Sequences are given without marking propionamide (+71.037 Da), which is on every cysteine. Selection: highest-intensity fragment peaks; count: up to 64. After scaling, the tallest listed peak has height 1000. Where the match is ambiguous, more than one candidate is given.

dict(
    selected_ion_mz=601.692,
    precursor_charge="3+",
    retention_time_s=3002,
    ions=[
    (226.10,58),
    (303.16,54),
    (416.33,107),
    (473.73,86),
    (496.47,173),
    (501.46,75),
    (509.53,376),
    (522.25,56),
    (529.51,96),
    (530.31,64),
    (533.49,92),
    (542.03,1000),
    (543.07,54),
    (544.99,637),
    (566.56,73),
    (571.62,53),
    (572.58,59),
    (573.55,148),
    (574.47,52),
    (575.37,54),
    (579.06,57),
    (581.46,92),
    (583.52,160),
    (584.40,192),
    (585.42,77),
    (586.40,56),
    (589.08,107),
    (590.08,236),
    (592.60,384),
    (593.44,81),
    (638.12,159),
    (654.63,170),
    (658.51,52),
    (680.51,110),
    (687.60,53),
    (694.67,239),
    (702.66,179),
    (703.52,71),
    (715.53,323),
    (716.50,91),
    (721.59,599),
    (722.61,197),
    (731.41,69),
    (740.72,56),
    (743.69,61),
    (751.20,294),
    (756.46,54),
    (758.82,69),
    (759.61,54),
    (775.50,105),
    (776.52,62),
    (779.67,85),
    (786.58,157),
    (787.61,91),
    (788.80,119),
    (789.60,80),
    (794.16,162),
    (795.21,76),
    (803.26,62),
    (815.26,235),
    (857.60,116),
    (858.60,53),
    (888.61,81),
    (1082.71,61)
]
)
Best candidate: RLLLPQPQAAGEILQR 99%
Modifications: none
Cleavages seen: 9 of 15
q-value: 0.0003
Precursor neutral mass: 1802.054 Da
Identified fragments:
303.16  y2
416.33  y3
529.51  y4
658.51  y5
715.53  y6
786.58  y7
857.60  y8
1082.71  y10
542.03  y10^2+
654.63  y12^2+
496.47  b4
721.59  b6
509.53  b9^2+
544.99  b10^2+
573.55  b11^2+
638.12  b12^2+
694.67  b13^2+
751.20  b14^2+
815.26  b15^2+ or y15-H2O^2+
716.50  y6 iso1
722.61  b6 iso1
787.61  y7 iso1
858.60  y8 iso1

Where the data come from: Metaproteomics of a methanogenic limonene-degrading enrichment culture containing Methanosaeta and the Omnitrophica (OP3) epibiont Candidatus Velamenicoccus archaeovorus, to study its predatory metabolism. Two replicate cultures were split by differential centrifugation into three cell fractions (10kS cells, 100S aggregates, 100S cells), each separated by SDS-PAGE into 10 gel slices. Sample details: run type: fraction series; organism: Methanosaeta and Candidatus Velamenicoccus archaeovorus (enrichment culture); material: cells; medium: methanogenic medium with limonene as carbon source; fraction: gel slice 10. Digestion was done with trypsin. Instrument used: LTQ Orbitrap Velos. Fragmentation used: CID. MS2 resolution: low (0.5 m/z tolerance).